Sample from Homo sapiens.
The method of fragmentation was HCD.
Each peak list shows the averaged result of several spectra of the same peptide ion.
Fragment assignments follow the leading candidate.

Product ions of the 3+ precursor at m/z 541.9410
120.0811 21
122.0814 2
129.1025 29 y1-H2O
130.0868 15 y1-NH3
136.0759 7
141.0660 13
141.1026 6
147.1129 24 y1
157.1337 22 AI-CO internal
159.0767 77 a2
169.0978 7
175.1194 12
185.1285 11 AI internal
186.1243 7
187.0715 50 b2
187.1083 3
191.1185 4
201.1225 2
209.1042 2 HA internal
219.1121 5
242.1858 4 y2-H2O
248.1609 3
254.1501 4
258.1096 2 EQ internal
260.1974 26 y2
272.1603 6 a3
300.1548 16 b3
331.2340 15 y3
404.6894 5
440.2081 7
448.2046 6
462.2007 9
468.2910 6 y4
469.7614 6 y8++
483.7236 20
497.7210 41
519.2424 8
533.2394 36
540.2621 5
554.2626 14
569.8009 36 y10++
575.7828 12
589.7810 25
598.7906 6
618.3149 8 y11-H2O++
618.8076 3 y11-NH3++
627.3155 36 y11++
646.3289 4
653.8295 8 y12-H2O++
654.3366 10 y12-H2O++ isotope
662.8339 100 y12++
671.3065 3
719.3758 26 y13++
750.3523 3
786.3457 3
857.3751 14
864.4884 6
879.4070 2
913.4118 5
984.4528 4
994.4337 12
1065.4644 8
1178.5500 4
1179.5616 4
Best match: DAIADAEQRGEHALK
Assignment confidence: 99%
Mods: none
Elemental formula: C67H110N22O25
Theoretical neutral mass: 1622.8012 Da
Backbone bonds with an ion: 9 of 14
Source protein: Keratin, type II cytoskeletal 2 epidermal (KRT2, P35908)
Order not fixed by the main ion series: D1-A2, A6-E7, Q8-E11